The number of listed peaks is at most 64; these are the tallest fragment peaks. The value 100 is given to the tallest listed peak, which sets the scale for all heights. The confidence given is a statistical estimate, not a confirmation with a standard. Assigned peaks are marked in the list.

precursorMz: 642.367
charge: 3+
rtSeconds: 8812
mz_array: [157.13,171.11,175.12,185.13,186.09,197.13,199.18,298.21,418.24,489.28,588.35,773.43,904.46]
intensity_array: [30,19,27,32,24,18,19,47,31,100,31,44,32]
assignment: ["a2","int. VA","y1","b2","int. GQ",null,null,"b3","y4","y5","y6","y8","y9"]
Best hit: ALLLTPLADLMGQVAATAR
Assignment confidence: 90%
PTMs: none | Calculated mass: 1924.0816 Da | Bonds covered: 8 of 18 | Protein match: Recombination protein RecR (recR, Q5LMJ4) | Species: Ruegeria pomeroyi

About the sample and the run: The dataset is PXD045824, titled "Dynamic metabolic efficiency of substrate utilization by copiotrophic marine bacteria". Organisms in this study: Alteromonas macleodii and Ruegeria pomeroyi DSS-3. The sample: strain: DSS-3; material: cells; medium: acetate. The sample was digested using trypsin. Measurements were performed with Orbitrap Fusion as the instrument.